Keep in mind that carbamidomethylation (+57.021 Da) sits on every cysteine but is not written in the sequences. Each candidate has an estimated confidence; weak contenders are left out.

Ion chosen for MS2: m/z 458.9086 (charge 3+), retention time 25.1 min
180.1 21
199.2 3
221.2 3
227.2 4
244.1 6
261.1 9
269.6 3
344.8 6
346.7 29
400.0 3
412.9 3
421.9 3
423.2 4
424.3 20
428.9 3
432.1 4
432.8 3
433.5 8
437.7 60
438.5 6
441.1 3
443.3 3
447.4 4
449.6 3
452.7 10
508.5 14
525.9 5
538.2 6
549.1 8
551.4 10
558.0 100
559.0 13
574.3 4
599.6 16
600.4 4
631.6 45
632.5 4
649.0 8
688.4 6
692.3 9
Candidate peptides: {"IM(ox)VTLLHEM(ox)QK": "confident"}
PTMs: oxidation on M2 and oxidation on M9 | Matched intensity: 41% | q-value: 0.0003 | Source protein: Acetyl-CoA acetyltransferase (B2M23_01195, A0AAC9QRC8) | Species: Eubacterium limosum | Observed mass: 1373.704 Da | Residues whose order the peaks leave open: T4-L5, E8-K11
Fragment annotation: y4 = 551.4, y5 = 688.4, y8^2 = 508.5, y9^2 = 558.0, y10^2 = 631.6, b2 = 261.1, b5 = 574.3, b7^2 = 412.9, b4-H2O = 443.3

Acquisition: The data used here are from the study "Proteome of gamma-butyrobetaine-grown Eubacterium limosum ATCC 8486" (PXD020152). The sample under study is from Eubacterium limosum. Sample details: strain: ATCC 8486; genome: CP019962.1; material: cells; treatment: gamma-butyrobetaine as growth substrate; dose: 50 mM; medium: defined anaerobic low salt medium. Proteolysis: trypsin. Mass spectrometer used: Orbitrap Fusion. Low-resolution MS/MS; allow 0.5 m/z on fragment masses.